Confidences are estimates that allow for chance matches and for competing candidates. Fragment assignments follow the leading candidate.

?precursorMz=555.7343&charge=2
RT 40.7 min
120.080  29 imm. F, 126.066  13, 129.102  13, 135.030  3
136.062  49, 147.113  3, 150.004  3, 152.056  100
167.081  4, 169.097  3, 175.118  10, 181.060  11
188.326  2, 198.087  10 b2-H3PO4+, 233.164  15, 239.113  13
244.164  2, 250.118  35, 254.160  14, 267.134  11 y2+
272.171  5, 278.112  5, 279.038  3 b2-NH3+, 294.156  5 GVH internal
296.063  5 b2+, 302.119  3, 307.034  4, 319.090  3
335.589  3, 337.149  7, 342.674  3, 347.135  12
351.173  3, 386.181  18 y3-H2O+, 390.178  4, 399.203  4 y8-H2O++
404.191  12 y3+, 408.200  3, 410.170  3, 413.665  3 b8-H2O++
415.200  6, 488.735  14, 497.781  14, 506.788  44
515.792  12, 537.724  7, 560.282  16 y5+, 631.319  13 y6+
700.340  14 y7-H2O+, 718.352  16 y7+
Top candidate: QS(ph)PSAGVHTF
Posterior probability: 99%
Other possibilities: nothing close
Formula: C45H68N13O18P
Monoisotopic mass: 1109.4543 Da
Intensity explained: 26%
Bond coverage: 6 of 9
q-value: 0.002
Protein match: WD and tetratricopeptide repeats protein 1 (WDTC1, Q8N5D0)
Measured neutral mass: 1109.454 Da
Order not shown by the fragments: Q1-S2, G6-V7, T9-F10

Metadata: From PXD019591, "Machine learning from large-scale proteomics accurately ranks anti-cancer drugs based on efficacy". The sample comes from Homo sapiens. Experimental condition: material: cancer cell line. Peptides were produced with trypsin as the protease. Measurements were performed with Q Exactive Plus as the instrument.